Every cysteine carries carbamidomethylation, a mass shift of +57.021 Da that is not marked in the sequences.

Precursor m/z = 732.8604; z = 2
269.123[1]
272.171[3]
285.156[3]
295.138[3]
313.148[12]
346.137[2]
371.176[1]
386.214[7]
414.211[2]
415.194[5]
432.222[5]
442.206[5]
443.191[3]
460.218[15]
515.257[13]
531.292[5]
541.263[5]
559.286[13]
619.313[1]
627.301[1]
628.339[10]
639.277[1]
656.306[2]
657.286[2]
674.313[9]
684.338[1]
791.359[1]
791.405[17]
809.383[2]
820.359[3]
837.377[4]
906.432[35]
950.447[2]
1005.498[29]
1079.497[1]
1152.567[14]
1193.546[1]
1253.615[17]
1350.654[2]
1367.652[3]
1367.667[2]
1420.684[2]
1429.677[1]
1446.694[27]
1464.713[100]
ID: PNTFVDYIENPR
Confidence in the match: 0.99
Mods: none
Chemical formula: C66H97N17O21
Monoisotopic mass: 1463.7045 Da
Mass error: +1.2 ppm
Backbone bonds with an ion: 10 of 11
From protein: Type 2A encapsulin shell protein SrpI-like domain-containing protein (SAMN05444388_102184, A0A1M5IPY1)
Species: Flavobacterium johnsoniae
Peptide ends: one end was not made by the enzyme
Stretches of unproven order: P11-R12
Ion assignments: [(1464.713, "precursor"), (906.432, "y7"), (1005.498, "y8"), (791.405, "y6"), (1253.615, "y10"), (460.218, "b4"), (1152.567, "y9"), (559.286, "b5"), (515.257, "y4"), (313.148, "b3"), (628.339, "y5"), (674.313, "b6"), (386.214, "y3"), (531.292, "a5"), (442.206, "b4-H2O"), (432.222, "a4"), (837.377, "b7"), (295.138, "b3-H2O"), (272.171, "y2"), (443.191, "b4-NH3"), (1367.652, "y11"), (820.359, "b7-NH3"), (285.156, "a3"), (657.286, "b6-NH3"), (656.306, "b6-H2O"), (809.383, "a7"), (1193.546, "b10"), (1079.497, "b9"), (684.338, "y11^2")]

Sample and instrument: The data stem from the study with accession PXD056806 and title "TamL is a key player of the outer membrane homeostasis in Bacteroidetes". Organism: Flavobacterium johnsoniae. Experimental condition: medium: CYE medium. The proteins underwent trypsin digestion. MS used: timsTOF Pro.